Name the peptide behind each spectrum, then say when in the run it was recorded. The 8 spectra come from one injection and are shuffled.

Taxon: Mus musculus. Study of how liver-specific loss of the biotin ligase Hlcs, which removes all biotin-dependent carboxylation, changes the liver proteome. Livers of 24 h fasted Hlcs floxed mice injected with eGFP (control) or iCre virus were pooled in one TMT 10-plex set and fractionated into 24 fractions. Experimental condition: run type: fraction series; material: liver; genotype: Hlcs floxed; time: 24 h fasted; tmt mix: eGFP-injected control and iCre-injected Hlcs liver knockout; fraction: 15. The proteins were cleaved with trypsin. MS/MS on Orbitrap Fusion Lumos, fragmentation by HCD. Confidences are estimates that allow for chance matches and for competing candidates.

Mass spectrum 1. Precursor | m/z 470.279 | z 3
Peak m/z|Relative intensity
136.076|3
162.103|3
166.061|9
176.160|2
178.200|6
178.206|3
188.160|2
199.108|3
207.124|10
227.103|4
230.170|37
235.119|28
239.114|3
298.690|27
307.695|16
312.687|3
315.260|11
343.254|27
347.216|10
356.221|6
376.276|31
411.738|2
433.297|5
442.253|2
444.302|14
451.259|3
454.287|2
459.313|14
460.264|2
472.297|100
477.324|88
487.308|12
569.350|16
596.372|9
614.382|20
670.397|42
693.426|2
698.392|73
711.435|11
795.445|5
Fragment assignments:
- y1 +K[+229.1629], 376.276
- y2 +T, 477.324
- y3 +H, 614.382
- y3++, 307.695
- y4 +P, 711.435
- y4++, 356.221
- b1 +[+229.1629]-L, 343.254
- b2 +E, 472.297
- b3 +P, 569.350
- b4 +E, 698.392
- b5 +P, 795.445
- y2-H2O, 459.313
- y3-H2O, 596.372
- y3-H2O++, 298.690
- y4-H2O, 693.426
- y4-H2O++, 347.216
- y5-H2O++, 411.738
- y6-H2O++, 460.264
- b2-H2O, 454.287
- a1, 315.260
- a2, 444.302
- a4, 670.397
- internal-EP-CO, 199.108
- internal-PH-CO, 207.124
- internal-EP, 227.103
- internal-PH, 235.119
- internal-HT, 239.114
- whole tag, 230.170
Hits:
#1 [+229.1629]-LEPEPHTK[+229.1629] - near certain, 99%
Eluted at 31.0 min

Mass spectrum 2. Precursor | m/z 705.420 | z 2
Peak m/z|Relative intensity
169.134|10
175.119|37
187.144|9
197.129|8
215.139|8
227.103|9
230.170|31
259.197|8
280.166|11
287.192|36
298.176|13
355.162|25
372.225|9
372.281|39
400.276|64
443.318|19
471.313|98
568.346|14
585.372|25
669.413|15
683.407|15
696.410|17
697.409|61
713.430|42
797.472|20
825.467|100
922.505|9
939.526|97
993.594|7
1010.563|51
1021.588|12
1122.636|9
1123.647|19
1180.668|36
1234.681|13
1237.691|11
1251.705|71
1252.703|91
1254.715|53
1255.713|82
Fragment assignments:
- y1 +R, 175.119
- y5, 585.372
- y6 +Q, 713.430
- y8 +PE, 939.526
- y9 +A, 1010.563
- y10 +L, 1123.647
- b1 +[+229.1629]-G, 287.192
- b2 +L, 400.276
- b3 +A, 471.313
- b5 +PE, 697.409
- b6 +Q, 825.467
- b8 +PV, 1021.588
- b9 +T, 1122.636
- y3-NH3, 372.225
- y5-NH3, 568.346
- a1, 259.197
- a2, 372.281
- a3, 443.318
- a5, 669.413
- a6, 797.472
- a8, 993.594
- prec-H2O++, 696.410
- internal-PV-CO, 169.134
- internal-TL-CO, 187.144
- internal-PV, 197.129
- internal-TL, 215.139
- internal-PE, 227.103
- internal-PVT-H2O, 280.166
- internal-PVT, 298.176
- internal-PEQ, 355.162
- whole tag, 230.170
Hits:
#1 [+229.1629]-GLAPEQPVTLR - near certain, 99%
Eluted at 49.0 min

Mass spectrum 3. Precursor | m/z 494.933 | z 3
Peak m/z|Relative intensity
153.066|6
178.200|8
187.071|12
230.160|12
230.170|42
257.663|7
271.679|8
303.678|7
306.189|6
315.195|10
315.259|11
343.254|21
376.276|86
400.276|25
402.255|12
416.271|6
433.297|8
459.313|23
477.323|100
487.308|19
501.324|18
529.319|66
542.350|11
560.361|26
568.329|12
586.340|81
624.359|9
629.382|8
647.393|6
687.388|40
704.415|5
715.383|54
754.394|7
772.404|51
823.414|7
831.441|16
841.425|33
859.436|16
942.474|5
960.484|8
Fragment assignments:
- y1 +K[+229.1629], 376.276
- y2 +T, 477.323
- y3 +M[+15.9949], 624.359
- b1 +[+229.1629]-L, 343.254
- b2 +G, 400.276
- b3 +E, 529.319
- b4 +G, 586.340
- b5 +E, 715.383
- b6 +G, 772.404
- b7 +S, 859.436
- y2-H2O, 459.313
- y2-H2O++, 230.160
- y3-CH4SO, 560.361
- y3-H2O++, 303.678
- y4-CH4SO, 647.393
- y5-CH4SO, 704.415
- b4-H2O, 568.329
- b6-H2O, 754.394
- b7-H2O, 841.425
- b8-CH4SO, 942.474
- a1, 315.259
- a3, 501.324
- a5, 687.388
- a7, 831.441
- internal-GE, 187.071
- whole tag, 230.170
Hits:
#1 [+229.1629]-LGEGEGSM[+15.9949]TK[+229.1629] - near certain, 99%
Eluted at 32.3 min

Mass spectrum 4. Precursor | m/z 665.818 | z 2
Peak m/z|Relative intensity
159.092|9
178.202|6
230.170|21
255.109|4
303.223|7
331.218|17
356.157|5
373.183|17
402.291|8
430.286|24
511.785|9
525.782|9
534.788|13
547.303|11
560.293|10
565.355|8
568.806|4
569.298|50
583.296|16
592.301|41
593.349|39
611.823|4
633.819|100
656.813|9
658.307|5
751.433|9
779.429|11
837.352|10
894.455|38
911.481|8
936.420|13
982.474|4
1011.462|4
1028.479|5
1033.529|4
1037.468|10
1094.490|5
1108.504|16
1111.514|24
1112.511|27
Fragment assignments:
- b1 +[+229.1629]-T, 331.218
- b2 +V, 430.286
- b3 +Y, 593.349
- b4 +W, 779.429
- b5 +D, 894.455
- b6++ +R, 525.782
- b7++ +D, 583.296
- y3-CH4SO, 373.183
- y6-CH4SO, 837.352
- y7-CH4SO, 936.420
- b6-NH3, 1033.529
- a1, 303.223
- a2, 402.291
- a3, 565.355
- a4, 751.433
- prec-CH4SO++, 633.819
- prec-H2O++, 656.813
- Imm-W, 159.092
- whole tag, 230.170
Hits:
#1 [+229.1629]-TVYWDRDM[+15.9949] - near certain, 99%
Eluted at 48.0 min

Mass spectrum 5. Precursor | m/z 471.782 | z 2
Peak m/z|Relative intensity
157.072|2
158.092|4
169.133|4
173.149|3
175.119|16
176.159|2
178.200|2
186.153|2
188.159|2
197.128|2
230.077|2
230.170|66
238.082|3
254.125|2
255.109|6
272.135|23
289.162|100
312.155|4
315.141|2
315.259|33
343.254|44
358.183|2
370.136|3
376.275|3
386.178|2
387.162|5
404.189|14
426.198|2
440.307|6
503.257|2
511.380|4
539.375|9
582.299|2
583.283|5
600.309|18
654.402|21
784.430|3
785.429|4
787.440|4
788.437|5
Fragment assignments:
- y1 +R, 175.119
- y4 +GGD, 404.189
- y5 +V, 503.257
- y6 +P, 600.309
- b1 +[+229.1629]-L, 343.254
- b2 +P, 440.307
- b3 +V, 539.375
- y1-NH3, 158.092
- y2-H2O, 272.135
- y4-H2O, 386.178
- y4-NH3, 387.162
- y6-H2O, 582.299
- y6-NH3, 583.283
- a1, 315.259
- a3, 511.380
- internal-PV-CO, 169.133
- internal-PV, 197.128
- internal-GGD, 230.077
- internal-PVGGD, 426.198
- whole tag, 230.170
Hits:
#1 [+229.1629]-LPVGGDR - very likely, 95%
Eluted at 33.5 min

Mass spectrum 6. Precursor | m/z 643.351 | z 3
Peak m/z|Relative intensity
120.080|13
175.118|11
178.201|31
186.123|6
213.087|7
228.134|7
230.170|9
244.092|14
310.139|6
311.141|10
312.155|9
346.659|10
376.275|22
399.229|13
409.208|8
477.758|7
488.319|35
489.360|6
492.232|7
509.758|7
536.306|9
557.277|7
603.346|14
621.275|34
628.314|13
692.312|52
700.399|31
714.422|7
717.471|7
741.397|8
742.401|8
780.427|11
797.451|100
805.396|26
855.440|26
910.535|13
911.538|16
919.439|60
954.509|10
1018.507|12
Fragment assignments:
- y1 +R, 175.118
- y4 +VLT, 488.319
- y5 +D, 603.346
- y6 +P, 700.399
- y7 +P, 797.451
- y7++, 399.229
- y8 +L, 910.535
- b2 +[+229.1629]-DM[+15.9949], 492.232
- b3 +E, 621.275
- b4 +A, 692.312
- b5 +L, 805.396
- b6 +N, 919.439
- b7 +V, 1018.507
- y3-H2O++, 186.123
- y7-NH3, 780.427
- b3-CH4SO, 557.277
- b4-CH4SO, 628.314
- b5-CH4SO, 741.397
- b6-CH4SO, 855.440
- b7-CH4SO, 954.509
- internal-PD, 213.087
- internal-LN, 228.134
- internal-PPD, 310.139
- internal-PDV, 312.155
- internal-PPDV, 409.208
- whole tag, 230.170
Hits:
#1 [+229.1629]-DM[+15.9949]EALNVLPPDVLTR - near certain, 99%
Eluted at 64.3 min

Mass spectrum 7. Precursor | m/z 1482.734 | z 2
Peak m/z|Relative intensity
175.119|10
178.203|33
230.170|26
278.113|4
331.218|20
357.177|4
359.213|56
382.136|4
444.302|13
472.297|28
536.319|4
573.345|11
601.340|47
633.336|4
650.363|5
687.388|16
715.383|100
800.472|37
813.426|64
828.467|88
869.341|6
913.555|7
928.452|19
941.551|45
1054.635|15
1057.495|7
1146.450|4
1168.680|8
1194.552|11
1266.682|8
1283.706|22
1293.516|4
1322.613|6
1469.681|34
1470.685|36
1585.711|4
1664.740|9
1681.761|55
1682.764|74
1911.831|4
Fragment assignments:
- y1 +R, 175.119
- y4 +FLT, 536.319
- y5 +N, 650.363
- y6 +Y, 813.426
- y7 +D, 928.452
- y8 +E, 1057.495
- y9 +H, 1194.552
- y10 +Q, 1322.613
- y11 +F, 1469.681
- y13 +PD, 1681.761
- b1 +[+229.1629]-E, 359.213
- b2 +I, 472.297
- b3 +E, 601.340
- b4 +N, 715.383
- b5 +L, 828.467
- b6 +I, 941.551
- b7 +L, 1054.635
- b8 +N, 1168.680
- b9 +D, 1283.706
- y5-NH3, 633.336
- y13-NH3, 1664.740
- b9-NH3, 1266.682
- a1, 331.218
- a2, 444.302
- a3, 573.345
- a4, 687.388
- a5, 800.472
- a6, 913.555
- internal-YN, 278.113
- internal-IEN, 357.177
- internal-HED, 382.136
- whole tag, 230.170
- y11 iso1, 1470.685
- y13 iso1, 1682.764
Hits:
#1 [+229.1629]-EIENLILNDPDFQHEDYNFLTR - near certain, 99%
Eluted at 72.9 min

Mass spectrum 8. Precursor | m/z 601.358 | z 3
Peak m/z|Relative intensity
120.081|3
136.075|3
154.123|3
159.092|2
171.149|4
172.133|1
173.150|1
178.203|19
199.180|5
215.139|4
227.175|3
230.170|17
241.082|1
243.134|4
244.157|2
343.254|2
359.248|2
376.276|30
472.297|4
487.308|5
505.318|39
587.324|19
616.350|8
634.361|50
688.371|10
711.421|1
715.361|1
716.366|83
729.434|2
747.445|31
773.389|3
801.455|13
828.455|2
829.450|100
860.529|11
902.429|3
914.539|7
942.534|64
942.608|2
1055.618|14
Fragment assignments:
- y1 +K[+229.1629], 376.276
- y2 +E, 505.318
- y3 +E, 634.361
- y4 +L, 747.445
- y5 +L, 860.529
- y6++ +L, 487.308
- b1 +[+229.1629]-L, 343.254
- b2 +E, 472.297
- b3 +D, 587.324
- b4 +E, 716.366
- b5 +I, 829.450
- b6 +L, 942.534
- b7 +L, 1055.618
- y1-NH3, 359.248
- y2-H2O++, 244.157
- y3-H2O, 616.350
- y4-H2O, 729.434
- a4, 688.371
- a5, 801.455
- a6, 914.539
- internal-IL-CO, 199.180
- internal-EI-CO, 215.139
- internal-IL, 227.175
- internal-EI, 243.134
- whole tag, 230.170
Hits:
#1 [+229.1629]-LEDEILLLEEK[+229.1629] - near certain, 99%
Eluted at 74.0 min